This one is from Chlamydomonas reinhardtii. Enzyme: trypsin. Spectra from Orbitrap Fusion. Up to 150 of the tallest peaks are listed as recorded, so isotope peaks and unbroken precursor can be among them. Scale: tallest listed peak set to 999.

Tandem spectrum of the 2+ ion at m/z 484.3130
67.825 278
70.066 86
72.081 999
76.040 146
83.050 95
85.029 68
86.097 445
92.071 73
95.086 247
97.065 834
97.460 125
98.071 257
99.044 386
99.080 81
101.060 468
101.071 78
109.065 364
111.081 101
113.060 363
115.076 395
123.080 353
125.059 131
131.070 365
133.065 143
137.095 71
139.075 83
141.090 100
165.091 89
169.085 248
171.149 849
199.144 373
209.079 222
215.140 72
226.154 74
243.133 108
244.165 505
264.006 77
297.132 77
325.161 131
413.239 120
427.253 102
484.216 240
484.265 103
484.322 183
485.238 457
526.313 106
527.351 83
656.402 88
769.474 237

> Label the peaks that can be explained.
70.066 (Imm-P), 72.081 (Imm-V), 86.097 (Imm-L/I), 171.149 (a2), 199.144 (b2), 226.154 (y2-H2O), 244.165 (y2), 413.239 (internal ELAV), 427.253 (internal IELA), 527.351 (y5), 656.402 (y6), 769.474 (y7)

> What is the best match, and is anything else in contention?
VVIELAVPK [99%]

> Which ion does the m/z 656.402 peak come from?
m/z 656.402 = y6; the last 6 residues (ELAVPK), charge 1+.

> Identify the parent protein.
acylaminoacyl-peptidase (CHLRE_05g241650v5, A0A2K3DSH4), residues 196 to 204.

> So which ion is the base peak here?
Peak at m/z 72.081, assigned Imm-V: the immonium ion of valine.